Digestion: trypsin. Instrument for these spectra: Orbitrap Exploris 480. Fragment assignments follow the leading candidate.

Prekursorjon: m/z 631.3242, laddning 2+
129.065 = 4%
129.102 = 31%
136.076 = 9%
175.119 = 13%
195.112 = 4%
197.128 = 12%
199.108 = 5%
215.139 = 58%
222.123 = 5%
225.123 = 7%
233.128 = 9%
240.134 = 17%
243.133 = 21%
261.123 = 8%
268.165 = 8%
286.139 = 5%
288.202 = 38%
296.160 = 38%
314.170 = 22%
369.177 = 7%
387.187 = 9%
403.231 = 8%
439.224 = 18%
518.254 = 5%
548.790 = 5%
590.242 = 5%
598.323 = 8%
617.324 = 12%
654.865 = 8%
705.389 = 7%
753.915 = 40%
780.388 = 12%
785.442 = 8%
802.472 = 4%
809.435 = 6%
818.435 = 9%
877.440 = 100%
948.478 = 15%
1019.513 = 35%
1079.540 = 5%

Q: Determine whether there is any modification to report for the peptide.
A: No modification to report.

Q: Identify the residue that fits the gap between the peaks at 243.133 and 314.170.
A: With a residue mass of 71.037, alanine (A) matches the gap of 71.037.

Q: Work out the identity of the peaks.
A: y(1) +R at 175.119; y(2) +L at 288.202; y(3) +D at 403.231; y(4) +D at 518.254; y(5) +V at 617.324; y(6) +Y at 780.388; y(7) +P at 877.440; y(7)^2 at 439.224; y(8) +A at 948.478; y(9) +A at 1019.513; b(2) +EI at 243.133; b(3) +A at 314.170; b(2)-H2O at 225.123; b(3)-H2O at 296.160; a(2) at 215.139; int(PY-CO) at 233.128; int(AAP) at 240.134; int(PY) at 261.123; int(PYVDD) at 590.242; imm. Y at 136.076

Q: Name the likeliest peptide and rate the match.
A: EIAAPYVDDLR
Reliability: confident

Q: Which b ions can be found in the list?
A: b2 and b3.